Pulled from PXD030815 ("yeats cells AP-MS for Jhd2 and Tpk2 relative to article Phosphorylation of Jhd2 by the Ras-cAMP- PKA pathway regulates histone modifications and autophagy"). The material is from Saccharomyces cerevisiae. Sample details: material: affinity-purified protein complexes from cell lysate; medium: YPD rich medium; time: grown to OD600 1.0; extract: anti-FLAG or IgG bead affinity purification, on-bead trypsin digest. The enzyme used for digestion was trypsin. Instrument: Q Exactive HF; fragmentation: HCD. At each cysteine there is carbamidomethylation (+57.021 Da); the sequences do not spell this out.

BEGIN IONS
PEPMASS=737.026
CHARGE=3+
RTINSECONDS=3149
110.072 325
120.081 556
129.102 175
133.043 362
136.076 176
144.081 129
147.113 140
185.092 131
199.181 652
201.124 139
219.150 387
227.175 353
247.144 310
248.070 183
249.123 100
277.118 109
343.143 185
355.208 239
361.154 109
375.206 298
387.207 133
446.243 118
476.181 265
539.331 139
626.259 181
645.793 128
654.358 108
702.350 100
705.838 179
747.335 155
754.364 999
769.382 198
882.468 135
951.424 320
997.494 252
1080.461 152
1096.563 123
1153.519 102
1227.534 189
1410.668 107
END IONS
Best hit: LICSIDPPGCVDIDDALHAK [almost certain, 99%]
Modified residues: only the fixed ones; Theoretical neutral mass: 2208.0555 Da; Bond coverage: 12 of 19; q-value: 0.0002; Taxon: Saccharomyces cerevisiae; Neutral mass: 2208.056 Da; Order not shown by the fragments: S4-D6, P8-C10, A16-L17, H18-A19
Peak assignments: y1 (147.113), y3 (355.208), y5 (539.331), y6 (654.358), y7 (769.382), y8 (882.468), y9 (997.494), y10 (1096.563), y13 (1410.668), y13²⁺ (705.838), y14²⁺ (754.364), b2 (227.175), b3 (387.207), b6 (702.350), y1-H2O (129.102), y2-NH3 (201.124), a2 (199.181), int(CS) (248.070), int(ICS-H2O) (343.143), int(ICS) (361.154), int(CSID) (476.181), int(PPGCVD) (626.259), imm(H) (110.072), imm(C(cam)) (133.043)